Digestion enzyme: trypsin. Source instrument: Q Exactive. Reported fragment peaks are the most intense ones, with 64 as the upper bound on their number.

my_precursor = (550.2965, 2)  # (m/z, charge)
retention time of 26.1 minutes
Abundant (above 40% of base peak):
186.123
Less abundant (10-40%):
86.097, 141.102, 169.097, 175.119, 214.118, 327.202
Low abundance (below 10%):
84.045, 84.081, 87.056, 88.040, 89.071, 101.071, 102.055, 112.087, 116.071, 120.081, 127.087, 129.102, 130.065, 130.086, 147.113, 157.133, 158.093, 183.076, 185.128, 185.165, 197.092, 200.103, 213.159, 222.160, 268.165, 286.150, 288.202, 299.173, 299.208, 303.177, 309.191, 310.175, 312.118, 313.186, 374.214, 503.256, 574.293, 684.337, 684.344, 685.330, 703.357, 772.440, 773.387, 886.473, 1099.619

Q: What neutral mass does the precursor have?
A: 1098.578 Da, which is the difference m/z − 1.00728 multiplied by 2.

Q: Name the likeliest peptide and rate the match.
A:
* NVLAQAEAQR 0.99

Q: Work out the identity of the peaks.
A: 84.05: imm E-H2O, 86.10: imm L/I, 87.06: a1, 101.07: imm Q, 102.06: imm E, 112.09: imm R-NH3, 157.13: int. LA-CO, 158.09: y1-NH3, 175.12: y1, 185.13: int. LA, 185.17: int. VL-CO, 186.12: a2, 197.09: b2-NH3, 200.10: int. AQ, 213.16: int. VL, 214.12: b2, 286.15: y2-NH3, 299.21: a3, 303.18: y2, 309.19: b3-H2O, 310.18: b3-NH3, 313.19: int. LAQ, 327.20: b3, 374.21: y3, 503.26: y4, 574.29: y5, 684.34: y6-H2O, 685.33: y6-NH3, 773.39: y7, 886.47: y8

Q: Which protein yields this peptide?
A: DUF2628 domain-containing protein (BG04_193, A0A0B6AUC1), residues 112 to 121.

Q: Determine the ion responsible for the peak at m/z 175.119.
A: m/z 175.119 is y1: the last residue (R), charge 1+.

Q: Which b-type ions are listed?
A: b2 and b3.

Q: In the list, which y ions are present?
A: y1, y2, y3, y4, y5, y7 and y8.